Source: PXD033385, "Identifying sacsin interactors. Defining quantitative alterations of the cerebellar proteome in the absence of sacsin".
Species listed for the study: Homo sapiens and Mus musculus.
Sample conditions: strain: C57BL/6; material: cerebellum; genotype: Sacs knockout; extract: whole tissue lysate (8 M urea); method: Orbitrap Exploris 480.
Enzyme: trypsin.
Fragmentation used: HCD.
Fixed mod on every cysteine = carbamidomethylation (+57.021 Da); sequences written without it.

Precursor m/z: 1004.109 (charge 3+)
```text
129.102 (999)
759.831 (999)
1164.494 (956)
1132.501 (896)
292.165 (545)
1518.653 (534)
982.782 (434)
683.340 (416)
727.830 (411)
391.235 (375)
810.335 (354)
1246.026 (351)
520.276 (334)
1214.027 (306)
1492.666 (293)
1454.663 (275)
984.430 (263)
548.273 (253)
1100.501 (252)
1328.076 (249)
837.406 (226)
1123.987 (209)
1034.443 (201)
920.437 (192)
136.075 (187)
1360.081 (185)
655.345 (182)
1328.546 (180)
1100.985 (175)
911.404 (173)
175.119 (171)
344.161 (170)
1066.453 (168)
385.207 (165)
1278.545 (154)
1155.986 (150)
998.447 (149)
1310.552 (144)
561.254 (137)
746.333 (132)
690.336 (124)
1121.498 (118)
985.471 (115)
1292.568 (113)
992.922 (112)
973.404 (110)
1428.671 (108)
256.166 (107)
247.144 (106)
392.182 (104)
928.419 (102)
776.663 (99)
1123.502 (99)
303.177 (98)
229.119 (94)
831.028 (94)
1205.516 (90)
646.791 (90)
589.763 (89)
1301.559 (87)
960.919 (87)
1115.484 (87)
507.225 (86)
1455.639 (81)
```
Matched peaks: 136.075 is Y immonium, 175.119 is y1, 229.119 is int(VE), 292.165 is b2, 303.177 is y2, 344.161 is int(PVM[Oxidation]), 391.235 is b3, 392.182 is int(VEY), 507.225 is int(YPVM[Oxidation]), 520.276 is b4, 561.254 is y8^2, 589.763 is y9^2, 646.791 is y10^2, 655.345 is a5, 683.340 is b5, 690.336 is y5, 727.830 is y12-CH4SO^2, 759.831 is y12^2, 837.406 is y6, 920.437 is y7-CH4SO, 960.919 is y16-CH4SO^2, 982.782 is parent-CH4SO^3, 984.430 is y7, 992.922 is y16^2, 998.447 is parent-NH3^3, 1121.498 is y8, 1132.501 is y19-CH4SO^2, 1155.986 is y19-NH3^2, 1164.494 is y19^2, 1214.027 is y20-CH4SO^2, 1246.026 is y20^2, 1278.545 is y21-CH4SO^2, 1292.568 is y10, 1301.559 is y21-H2O^2, 1310.552 is y21^2, 1328.076 is y22-CH4SO^2, 1360.081 is y22^2, 1428.671 is b12-CH4SO, 1454.663 is y12-CH4SO, 1492.666 is b12, 1518.653 is y12
Assignment: YKVEYPVM[Oxidation]YSTDPENGHM[Oxidation]FNCIQR
Probability correct: 0.99
Mods: oxidation on M8 and oxidation on M18; Molecular formula: C131H192N34O42S3; Calculated monoisotopic mass: 3009.3096 Da; Intensity explained: 72%; Backbone bonds with an ion: 14 of 23; Residues the ladder does not order: Y1-K2, P6-M8, Y9-D12, P13-E14, N20-I22